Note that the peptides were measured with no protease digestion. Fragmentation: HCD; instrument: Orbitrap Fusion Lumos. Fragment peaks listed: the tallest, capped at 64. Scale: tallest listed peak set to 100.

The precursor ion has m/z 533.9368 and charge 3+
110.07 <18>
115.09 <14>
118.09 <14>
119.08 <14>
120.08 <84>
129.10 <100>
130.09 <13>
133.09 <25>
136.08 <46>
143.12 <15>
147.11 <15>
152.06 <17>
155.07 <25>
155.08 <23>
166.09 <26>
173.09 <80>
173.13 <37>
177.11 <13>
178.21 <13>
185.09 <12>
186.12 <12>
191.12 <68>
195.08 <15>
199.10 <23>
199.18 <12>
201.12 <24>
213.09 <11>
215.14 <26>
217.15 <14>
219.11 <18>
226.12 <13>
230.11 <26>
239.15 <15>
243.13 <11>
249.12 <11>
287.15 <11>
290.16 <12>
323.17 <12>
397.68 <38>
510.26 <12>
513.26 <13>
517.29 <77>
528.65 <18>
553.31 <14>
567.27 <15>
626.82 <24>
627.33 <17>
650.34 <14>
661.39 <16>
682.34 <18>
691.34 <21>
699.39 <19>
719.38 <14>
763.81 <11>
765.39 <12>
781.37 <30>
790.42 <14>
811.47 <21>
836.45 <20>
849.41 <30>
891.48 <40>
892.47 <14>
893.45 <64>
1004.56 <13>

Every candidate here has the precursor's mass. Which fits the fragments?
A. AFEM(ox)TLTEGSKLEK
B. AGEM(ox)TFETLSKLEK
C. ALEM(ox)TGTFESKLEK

Chosen: A (AFEM(ox)TLTEGSKLEK). Compare the matched b and y ions: 9 for A, 1 for B and 1 for C.

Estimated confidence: 99%
Identified fragments: 120.08 Imm-F, 129.10 y1-H2O, 130.09 y1-NH3, 147.11 y1, 191.12 a2, 219.11 b2, 510.26 y13(3+), 553.31 y10(2+), 626.82 y11(2+), 661.39 y6, 682.34 y12-H2O(2+), 691.34 y12(2+), 790.42 y7, 891.48 y8, 1004.56 y9